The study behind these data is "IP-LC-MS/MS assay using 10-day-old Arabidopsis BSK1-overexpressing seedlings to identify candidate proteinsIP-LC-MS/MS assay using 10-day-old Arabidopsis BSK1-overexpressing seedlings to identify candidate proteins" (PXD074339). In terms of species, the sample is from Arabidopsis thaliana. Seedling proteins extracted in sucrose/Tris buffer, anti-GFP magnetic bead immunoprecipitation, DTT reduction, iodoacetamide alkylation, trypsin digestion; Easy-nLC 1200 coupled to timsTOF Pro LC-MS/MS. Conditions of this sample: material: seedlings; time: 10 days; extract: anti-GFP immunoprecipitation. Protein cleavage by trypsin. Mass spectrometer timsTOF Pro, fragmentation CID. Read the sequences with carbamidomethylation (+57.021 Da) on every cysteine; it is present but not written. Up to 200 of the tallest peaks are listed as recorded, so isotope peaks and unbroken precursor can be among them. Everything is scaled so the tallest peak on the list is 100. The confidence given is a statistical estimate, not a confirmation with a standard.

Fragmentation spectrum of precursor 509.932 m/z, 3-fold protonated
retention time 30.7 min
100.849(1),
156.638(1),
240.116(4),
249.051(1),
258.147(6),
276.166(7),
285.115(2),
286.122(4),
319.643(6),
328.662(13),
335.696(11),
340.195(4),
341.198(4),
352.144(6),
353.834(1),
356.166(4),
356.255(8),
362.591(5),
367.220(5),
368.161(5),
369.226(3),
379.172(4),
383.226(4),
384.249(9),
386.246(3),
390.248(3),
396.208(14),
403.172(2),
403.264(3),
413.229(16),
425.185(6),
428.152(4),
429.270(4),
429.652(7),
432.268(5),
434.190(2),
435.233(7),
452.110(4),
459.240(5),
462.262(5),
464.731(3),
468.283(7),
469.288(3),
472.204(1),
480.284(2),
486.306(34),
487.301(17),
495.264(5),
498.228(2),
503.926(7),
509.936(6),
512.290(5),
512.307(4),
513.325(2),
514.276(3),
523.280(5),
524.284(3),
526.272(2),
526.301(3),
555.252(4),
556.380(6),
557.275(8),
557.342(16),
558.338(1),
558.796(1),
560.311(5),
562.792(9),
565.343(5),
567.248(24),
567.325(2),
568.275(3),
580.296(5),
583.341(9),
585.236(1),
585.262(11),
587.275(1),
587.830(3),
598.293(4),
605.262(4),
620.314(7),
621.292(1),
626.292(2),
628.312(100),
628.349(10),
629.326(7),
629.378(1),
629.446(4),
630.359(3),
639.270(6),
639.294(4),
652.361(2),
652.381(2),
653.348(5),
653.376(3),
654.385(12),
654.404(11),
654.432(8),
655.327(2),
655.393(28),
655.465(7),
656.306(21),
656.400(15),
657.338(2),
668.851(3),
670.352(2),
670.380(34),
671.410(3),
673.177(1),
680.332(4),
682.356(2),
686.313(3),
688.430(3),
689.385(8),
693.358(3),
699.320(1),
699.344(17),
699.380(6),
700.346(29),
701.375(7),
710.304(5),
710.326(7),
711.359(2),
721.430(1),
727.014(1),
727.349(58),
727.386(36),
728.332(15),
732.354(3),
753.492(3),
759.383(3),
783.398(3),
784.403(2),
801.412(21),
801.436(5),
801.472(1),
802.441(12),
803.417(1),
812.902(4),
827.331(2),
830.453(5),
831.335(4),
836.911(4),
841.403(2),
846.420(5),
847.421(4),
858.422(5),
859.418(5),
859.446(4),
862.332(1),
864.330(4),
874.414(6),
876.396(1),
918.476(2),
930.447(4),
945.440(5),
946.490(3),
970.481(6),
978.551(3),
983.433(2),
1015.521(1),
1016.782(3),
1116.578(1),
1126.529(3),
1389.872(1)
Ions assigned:
258.15,int SAV
276.17,y2
367.22,b3-NH3
396.21,y3-NH3
413.23,y3
495.26,b4-H2O
503.93,prec-H2O+++
509.94,prec+++
512.29,y4
583.34,y5
620.31,y11-H2O++
628.31,b5
629.33,y11++
652.36,y6-H2O
653.35,y6-NH3
670.38,y6
727.39,b6
783.40,y7-H2O
784.40,y7-H2O isotope
801.41,y7
841.40,b7-NH3
858.42,b7
859.42,b7 isotope
945.44,b8
1015.52,y9
1126.53,y10-H2O
ID: RNIEDVMSAVHTR
Reliability: 99%
Mods: none | Molecular formula: C62H106N22O21S | Matched intensity: 29% | Bond coverage: 9 of 12 | Precursor neutral mass: 1526.774 Da | Order not shown by the fragments: R1-N2, I3-E4, T12-R13